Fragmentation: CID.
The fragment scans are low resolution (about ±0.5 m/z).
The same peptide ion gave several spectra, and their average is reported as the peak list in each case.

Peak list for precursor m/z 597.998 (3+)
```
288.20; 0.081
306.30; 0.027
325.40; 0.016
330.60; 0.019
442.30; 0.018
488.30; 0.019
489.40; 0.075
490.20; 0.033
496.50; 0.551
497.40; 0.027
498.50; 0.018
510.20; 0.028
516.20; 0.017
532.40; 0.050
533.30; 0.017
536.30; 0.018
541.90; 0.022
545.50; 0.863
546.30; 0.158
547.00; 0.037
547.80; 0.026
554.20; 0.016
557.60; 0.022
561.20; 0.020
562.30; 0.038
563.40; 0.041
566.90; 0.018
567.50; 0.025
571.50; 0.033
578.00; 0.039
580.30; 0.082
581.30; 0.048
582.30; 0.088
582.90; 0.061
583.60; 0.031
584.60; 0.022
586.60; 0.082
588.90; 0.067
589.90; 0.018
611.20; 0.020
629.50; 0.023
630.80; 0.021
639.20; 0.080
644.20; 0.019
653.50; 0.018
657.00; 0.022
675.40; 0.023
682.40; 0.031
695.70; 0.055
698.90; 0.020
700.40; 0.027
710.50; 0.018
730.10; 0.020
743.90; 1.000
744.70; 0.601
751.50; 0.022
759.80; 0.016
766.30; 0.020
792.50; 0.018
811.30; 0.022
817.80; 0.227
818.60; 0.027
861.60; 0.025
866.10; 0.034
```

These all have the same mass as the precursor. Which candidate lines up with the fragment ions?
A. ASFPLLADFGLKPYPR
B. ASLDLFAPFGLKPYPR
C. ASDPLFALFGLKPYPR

The answer is A. Matching the b and y ions to the spectrum gives 14 for A, 5 for B and 8 for C.

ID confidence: confident, 99%
Assigned peaks: [(532.40, "y4"), (489.40, "y8++"), (547.00, "y9++"), (582.30, "y10++"), (743.90, "y13++"), (496.50, "y13+++"), (817.80, "y14++"), (545.50, "y14+++"), (629.50, "b6"), (700.40, "b7"), (288.20, "b3-H2O"), (682.40, "b7-H2O"), (533.30, "y4 M+1")]